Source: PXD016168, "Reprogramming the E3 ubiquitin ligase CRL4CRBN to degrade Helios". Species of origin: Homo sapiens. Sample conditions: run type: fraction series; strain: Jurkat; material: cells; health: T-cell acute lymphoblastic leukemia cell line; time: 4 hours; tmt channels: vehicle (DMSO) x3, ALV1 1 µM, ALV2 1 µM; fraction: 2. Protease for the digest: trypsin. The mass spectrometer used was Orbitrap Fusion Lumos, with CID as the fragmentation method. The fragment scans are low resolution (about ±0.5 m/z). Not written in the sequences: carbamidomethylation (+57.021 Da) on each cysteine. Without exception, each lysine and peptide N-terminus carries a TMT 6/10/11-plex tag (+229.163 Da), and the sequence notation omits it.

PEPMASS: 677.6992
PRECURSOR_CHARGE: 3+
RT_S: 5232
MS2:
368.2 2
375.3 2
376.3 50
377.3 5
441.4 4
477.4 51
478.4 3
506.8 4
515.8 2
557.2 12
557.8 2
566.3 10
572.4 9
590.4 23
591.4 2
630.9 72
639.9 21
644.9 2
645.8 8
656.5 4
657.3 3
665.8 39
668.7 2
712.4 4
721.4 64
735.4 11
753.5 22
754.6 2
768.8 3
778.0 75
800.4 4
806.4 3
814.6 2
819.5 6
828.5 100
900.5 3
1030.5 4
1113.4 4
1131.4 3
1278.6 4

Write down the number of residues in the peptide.
Residue count: 13.

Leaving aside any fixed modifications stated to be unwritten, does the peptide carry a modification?
No reportable modification.

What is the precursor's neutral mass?
Neutral mass: 2030.076 Da; formula: (m/z − 1.00728) × 3.

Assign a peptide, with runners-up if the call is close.
GQQQETETFYLTK
How sure: 0.99

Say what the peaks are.
* 828.5 = b12++
* 778.0 = b11++
* 630.9 = b9-H2O++
* 721.4 = b10++
* 477.4 = y2
* 376.3 = y1
* 590.4 = y3
* 753.5 = y4
* 639.9 = b9++
* 735.4 = y4-H2O
* 566.3 = b8++ or y7++
* 572.4 = y3-H2O
* 819.5 = b12-H2O++
* 1278.6 = b9
* 506.8 = b7-H2O++
* 800.4 = b5
* 1030.5 = b7
* 712.4 = b10-H2O++
* 478.4 = y2 isotope
* 1131.4 = b8
* 900.5 = y5
* 754.6 = y4 isotope
* 591.4 = y3 isotope
* 515.8 = b7++

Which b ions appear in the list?
b5, b7, b8, b9, b10, b11 and b12.